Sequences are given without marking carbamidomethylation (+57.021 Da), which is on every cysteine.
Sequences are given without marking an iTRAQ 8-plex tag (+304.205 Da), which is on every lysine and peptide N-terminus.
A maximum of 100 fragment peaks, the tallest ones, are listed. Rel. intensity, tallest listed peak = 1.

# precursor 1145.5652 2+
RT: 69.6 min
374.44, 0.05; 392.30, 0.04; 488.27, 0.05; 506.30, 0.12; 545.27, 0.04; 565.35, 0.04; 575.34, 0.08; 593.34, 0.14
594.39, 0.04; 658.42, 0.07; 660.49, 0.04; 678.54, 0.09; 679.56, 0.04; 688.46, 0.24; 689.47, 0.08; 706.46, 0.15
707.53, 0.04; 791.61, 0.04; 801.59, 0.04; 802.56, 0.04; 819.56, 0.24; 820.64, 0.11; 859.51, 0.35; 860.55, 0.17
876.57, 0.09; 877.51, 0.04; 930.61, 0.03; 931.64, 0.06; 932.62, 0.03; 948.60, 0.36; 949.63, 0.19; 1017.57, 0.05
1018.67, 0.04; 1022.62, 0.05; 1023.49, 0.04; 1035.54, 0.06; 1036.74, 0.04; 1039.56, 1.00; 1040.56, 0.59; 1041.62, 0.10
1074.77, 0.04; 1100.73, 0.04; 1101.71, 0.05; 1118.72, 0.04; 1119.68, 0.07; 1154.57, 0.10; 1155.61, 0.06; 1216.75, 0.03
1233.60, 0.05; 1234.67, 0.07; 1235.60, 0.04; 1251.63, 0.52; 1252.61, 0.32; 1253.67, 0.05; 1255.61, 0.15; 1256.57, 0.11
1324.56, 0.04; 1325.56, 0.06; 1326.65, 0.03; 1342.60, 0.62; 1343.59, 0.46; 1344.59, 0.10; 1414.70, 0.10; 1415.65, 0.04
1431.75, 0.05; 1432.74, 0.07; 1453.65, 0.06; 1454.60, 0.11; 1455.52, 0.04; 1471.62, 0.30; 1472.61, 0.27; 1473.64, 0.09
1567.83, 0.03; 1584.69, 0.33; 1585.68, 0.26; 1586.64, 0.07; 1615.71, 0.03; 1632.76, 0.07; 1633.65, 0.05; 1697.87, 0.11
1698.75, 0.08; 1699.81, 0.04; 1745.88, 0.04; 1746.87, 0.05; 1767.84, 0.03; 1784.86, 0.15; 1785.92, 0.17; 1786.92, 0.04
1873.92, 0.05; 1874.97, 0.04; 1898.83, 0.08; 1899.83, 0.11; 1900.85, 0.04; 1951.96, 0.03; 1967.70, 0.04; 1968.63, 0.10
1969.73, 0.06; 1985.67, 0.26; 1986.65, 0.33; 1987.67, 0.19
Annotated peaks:
m/z 392.30: b1+
m/z 488.27: b2-H2O+
m/z 506.30: b2+
m/z 545.27: y4+
m/z 565.35: a3+
m/z 575.34: b3-H2O+
m/z 593.34: b3+
m/z 594.39: b3+ 13C
m/z 658.42: y5+
m/z 678.54: a4+
m/z 688.46: b4-H2O+
m/z 706.46: b4+
m/z 707.53: b4+ 13C
m/z 791.61: a5+
m/z 801.59: b5-H2O+
m/z 802.56: b5-NH3+
m/z 819.56: b5+
m/z 820.64: b5+ 13C
m/z 859.51: y6-NH3+
m/z 860.55: y6-NH3+ 13C
m/z 876.57: y6+
m/z 877.51: y6+ 13C
m/z 930.61: b6-H2O+
m/z 931.64: b6-NH3+
m/z 932.62: b6-NH3+ 13C
m/z 948.60: b6+
m/z 949.63: b6+ 13C
m/z 1017.57: b7-H2O+
m/z 1035.54: b7+
m/z 1036.74: b7+ 13C
m/z 1039.56: y7+
m/z 1040.56: y7+ 13C
m/z 1118.72: b8-H2O+
m/z 1119.68: b8-NH3+
m/z 1154.57: y8+
m/z 1155.61: y8+ 13C
m/z 1233.60: b9-H2O+
m/z 1234.67: b9-NH3+
m/z 1235.60: b9-NH3+ 13C
m/z 1251.63: b9+
m/z 1252.61: b9+ 13C
m/z 1255.61: y9+
m/z 1256.57: y9+ 13C
m/z 1324.56: y10-H2O+
m/z 1325.56: y10-NH3+
m/z 1326.65: y10-NH3+ 13C
m/z 1342.60: y10+
m/z 1343.59: y10+ 13C
m/z 1414.70: b10+
m/z 1415.65: b10+ 13C
m/z 1453.65: y11-H2O+
m/z 1454.60: y11-NH3+
m/z 1455.52: y11-NH3+ 13C
m/z 1471.62: y11+
m/z 1472.61: y11+ 13C
m/z 1584.69: y12+
m/z 1585.68: y12+ 13C
m/z 1615.71: b11-NH3+
m/z 1632.76: b11+
m/z 1633.65: b11+ 13C
m/z 1697.87: y13+
m/z 1698.75: y13+ 13C
m/z 1745.88: b12+
m/z 1746.87: b12+ 13C
m/z 1767.84: y14-NH3+
m/z 1784.86: y14+
m/z 1785.92: y14+ 13C
m/z 1873.92: b13+
m/z 1874.97: b13+ 13C
m/z 1898.83: y15+
m/z 1899.83: y15+ 13C
Proposed peptide: SNSLLESTDYW(diox)LQNQR
Confidence in the match: probable
Chemical formula: C91[13C]7H152N27[15N]O35 | Matched intensity: 82% | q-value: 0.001 | Order not fixed by the main ion series: N14-R16

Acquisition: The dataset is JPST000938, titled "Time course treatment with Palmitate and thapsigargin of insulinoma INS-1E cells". The analysed material came from Rattus rattus. Experimental condition: material: INS-1E insulinoma cells; strain: INS-1E. The protease used was trypsin. Fragmentation by CID; spectra measured on LTQ Orbitrap Velos. The fragment scans are low resolution (about ±0.5 m/z).